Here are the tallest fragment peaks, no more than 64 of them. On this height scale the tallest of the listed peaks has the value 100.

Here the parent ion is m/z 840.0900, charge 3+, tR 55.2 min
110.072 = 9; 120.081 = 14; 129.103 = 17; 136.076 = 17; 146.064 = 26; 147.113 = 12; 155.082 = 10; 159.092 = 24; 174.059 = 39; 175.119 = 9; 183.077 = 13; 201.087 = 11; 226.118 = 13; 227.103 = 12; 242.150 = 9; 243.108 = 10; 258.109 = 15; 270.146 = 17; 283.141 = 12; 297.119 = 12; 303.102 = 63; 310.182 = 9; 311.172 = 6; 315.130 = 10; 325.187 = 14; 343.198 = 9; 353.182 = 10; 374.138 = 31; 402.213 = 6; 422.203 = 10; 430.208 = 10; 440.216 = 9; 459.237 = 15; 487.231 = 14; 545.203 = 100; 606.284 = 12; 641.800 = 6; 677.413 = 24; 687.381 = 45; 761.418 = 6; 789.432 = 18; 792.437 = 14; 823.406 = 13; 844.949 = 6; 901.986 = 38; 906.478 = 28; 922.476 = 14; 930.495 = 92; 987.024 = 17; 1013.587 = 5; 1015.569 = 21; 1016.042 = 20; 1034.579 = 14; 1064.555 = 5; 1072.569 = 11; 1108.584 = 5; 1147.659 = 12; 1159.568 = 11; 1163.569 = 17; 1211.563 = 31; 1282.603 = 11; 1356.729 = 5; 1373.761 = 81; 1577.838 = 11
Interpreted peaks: 120.081 (immonium F); 146.064 (a1+); 174.059 (b1+); 243.108 (int ANG); 283.141 (int GPQ); 297.119 (int EAN-H2O); 303.102 (b2+); 315.130 (int EAN); 325.187 (int GLGP); 374.138 (b3+); 430.208 (int PQGF); 545.203 (b5+); 761.418 (y13++); 844.949 (y15-H2O++); 922.476 (y17-NH3++); 1016.042 (y19++); 1064.555 (y20-NH3++); 1108.584 (y21++); 1356.729 (y12-H2O+)
Possible identities:
* [Acetyl]-MEANGLGPQGFPELKNDTFLRAA [90%]
Modifications: acetylation on the N-terminus; Chemical formula: C111H172N30O35S; Precursor error: +6.3 ppm; Explained intensity: 33%; Protein match: Uroporphyrinogen decarboxylase (UROD, P06132); Position in protein: 1-23

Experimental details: The biological source of the sample is Homo sapiens. Which fragmentation method? HCD.